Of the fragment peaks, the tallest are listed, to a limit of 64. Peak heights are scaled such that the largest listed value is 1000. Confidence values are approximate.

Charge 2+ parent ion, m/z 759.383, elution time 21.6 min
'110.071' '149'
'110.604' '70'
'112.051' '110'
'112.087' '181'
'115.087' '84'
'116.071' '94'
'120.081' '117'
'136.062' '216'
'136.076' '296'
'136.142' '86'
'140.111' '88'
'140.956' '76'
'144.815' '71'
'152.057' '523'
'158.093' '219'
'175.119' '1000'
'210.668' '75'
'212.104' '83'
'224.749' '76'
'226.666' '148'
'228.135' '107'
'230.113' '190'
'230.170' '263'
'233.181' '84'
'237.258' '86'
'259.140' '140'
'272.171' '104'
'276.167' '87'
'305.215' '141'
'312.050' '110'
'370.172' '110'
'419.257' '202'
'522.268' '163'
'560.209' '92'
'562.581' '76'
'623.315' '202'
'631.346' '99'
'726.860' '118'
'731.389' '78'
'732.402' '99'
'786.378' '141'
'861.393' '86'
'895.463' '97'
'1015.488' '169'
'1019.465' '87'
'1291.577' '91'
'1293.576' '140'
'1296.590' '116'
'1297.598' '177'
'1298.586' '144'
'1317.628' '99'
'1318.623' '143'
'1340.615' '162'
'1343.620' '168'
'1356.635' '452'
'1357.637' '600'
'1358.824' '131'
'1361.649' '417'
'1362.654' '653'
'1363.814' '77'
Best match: [TMTpro]-NCTYTQVQTR
Estimated probability: 0.99
Elemental formula: C57[13C]7H105N17[15N]2O21S; Calculated monoisotopic mass: 1516.7629 Da; Explained intensity: 31%; Residues the ladder does not order: V7-Q8
Peak annotations:
Imm-R-NH3	112.087
Imm-Y	136.076
y1-NH3+	158.093
y1+	175.119
y2-NH3+	259.140
y2+	276.167
intact tag	305.215
b1+	419.257
b2+	522.268
b3+	623.315
y5+	631.346
y6+	732.402
b4+	786.378
y7+	895.463
b6+	1015.488

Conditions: Derived from Homo sapiens. Sample details: strain: LNCaP; material: nuclear lysate. Proteolysis: trypsin. Instrument: Orbitrap Exploris 480; fragmentation: HCD.